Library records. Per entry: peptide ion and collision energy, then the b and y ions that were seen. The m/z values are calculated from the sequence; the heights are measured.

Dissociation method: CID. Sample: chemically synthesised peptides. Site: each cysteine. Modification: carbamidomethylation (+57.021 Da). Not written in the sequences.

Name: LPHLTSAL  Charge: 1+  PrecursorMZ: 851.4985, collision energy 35
290.171	30	y3
348.203	50	b3
461.287	100	b4
504.303	20	y5
562.335	100	b5
641.362	999	y6
649.367	90	b6
720.404	400	b7
738.414	80	y7

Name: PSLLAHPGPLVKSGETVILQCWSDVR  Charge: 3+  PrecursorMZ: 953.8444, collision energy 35
274.187	80	y2
298.176	30	b3
310.182	20	b6²⁺
389.214	80	y3
411.260	40	b4
476.246	110	y4
482.297	40	b5
492.287	30	b10²⁺
532.253	30	y8²⁺
541.821	20	b11²⁺
588.795	40	y9²⁺
605.869	60	b12²⁺
619.356	370	b6
638.329	50	y10²⁺
649.385	60	b13²⁺
662.326	110	y5
677.896	40	b14²⁺
688.853	40	y11²⁺
716.409	60	b7
742.417	130	b15²⁺
753.375	100	y12²⁺
773.430	90	b8
792.941	150	b16²⁺
822.356	280	y6
825.401	60	y14²⁺
842.475	480	b17²⁺
870.483	80	b9
889.449	60	y15²⁺
899.017	440	b18²⁺
938.983	230	y16²⁺
983.567	130	b10
995.525	120	y17²⁺
1019.588	160	b20²⁺
1044.051	60	y18²⁺
1063.499	579	y8
1072.562	130	y19²⁺
1082.636	230	b11
1099.604	200	b21²⁺
1121.089	999	y20²⁺
1176.583	440	y9
1189.618	290	y21²⁺
1192.643	190	b22²⁺
1210.731	110	b12
1225.136	150	y22²⁺
1236.159	110	b23²⁺
1275.651	130	y10
1281.678	100	y23²⁺
1293.673	729	b24²⁺
1297.763	40	b13
1338.221	50	y24²⁺
1343.207	300	b25²⁺
1354.784	40	b14
1376.699	80	y11
1381.737	10	y25²⁺
1483.827	40	b15
1505.742	20	y12
1562.763	60	y13
1649.795	30	y14

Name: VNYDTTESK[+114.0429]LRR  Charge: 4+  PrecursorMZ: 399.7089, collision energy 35
214.119	100	b2
258.496	10	y5³⁺
301.510	20	y6³⁺
335.193	220	y7³⁺
343.725	40	y4²⁺
368.876	220	y8³⁺
377.182	40	b3
387.241	619	y5²⁺
451.762	999	y6²⁺
461.572	519	y10³⁺
474.572	20	b11³⁺
492.209	110	b4
499.587	340	y11³⁺
502.286	250	y7²⁺
552.810	100	y8²⁺
576.762	10	b9²⁺
593.257	80	b5
610.323	110	y9²⁺
691.855	70	y10²⁺
694.304	10	b6
748.876	40	y11²⁺

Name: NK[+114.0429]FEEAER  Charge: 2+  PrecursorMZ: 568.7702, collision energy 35
175.119	40	y1
304.162	50	y2
357.188	370	b2
375.199	120	y3
390.680	30	y6²⁺
417.193	10	b6²⁺
504.241	320	y4
511.749	609	y7²⁺
633.284	340	y5
762.342	50	b5
780.352	999	y6
833.379	20	b6
962.421	50	b7

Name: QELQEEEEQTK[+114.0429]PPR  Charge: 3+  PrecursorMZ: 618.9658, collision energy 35
258.108	60	b2
272.172	30	y2
306.185	90	y4²⁺
356.709	140	y5²⁺
369.224	999	y3
371.193	100	b3
420.738	60	y6²⁺
485.259	70	y7²⁺
499.251	90	b4
549.781	80	y8²⁺
611.362	170	y4
628.294	20	b5
678.823	360	y10²⁺
712.410	200	y5
742.852	140	y11²⁺
743.836	140	b11²⁺
757.336	40	b6
792.363	10	b12²⁺
799.394	160	y12²⁺
840.469	60	y6
840.889	40	b13²⁺
863.916	20	y13²⁺
886.379	40	b7
969.511	20	y7
1015.421	20	b8
1143.480	20	b9
1227.596	40	y9
1244.528	10	b10

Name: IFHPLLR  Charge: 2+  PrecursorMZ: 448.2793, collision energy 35
175.119	30	y1
249.674	30	y4²⁺
261.160	50	b2
288.203	20	y2
318.203	999	y5²⁺
391.737	150	y6²⁺
398.219	460	b3
401.287	20	y3
498.340	809	y4
608.355	10	b5
635.399	290	y5
721.440	20	b6
782.467	20	y6

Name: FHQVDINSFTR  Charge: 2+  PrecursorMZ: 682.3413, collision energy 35
276.167	30	y2
285.135	599	b2
413.193	290	b3
423.235	20	y3
510.267	50	y4
512.262	150	b4
608.807	340	y10²⁺
624.310	120	y5
627.289	130	b5
737.394	210	y6
740.373	80	b6
852.421	370	y7
854.416	40	b7
941.448	10	b8
951.489	539	y8
1079.548	999	y9
1088.516	20	b9
1189.564	10	b10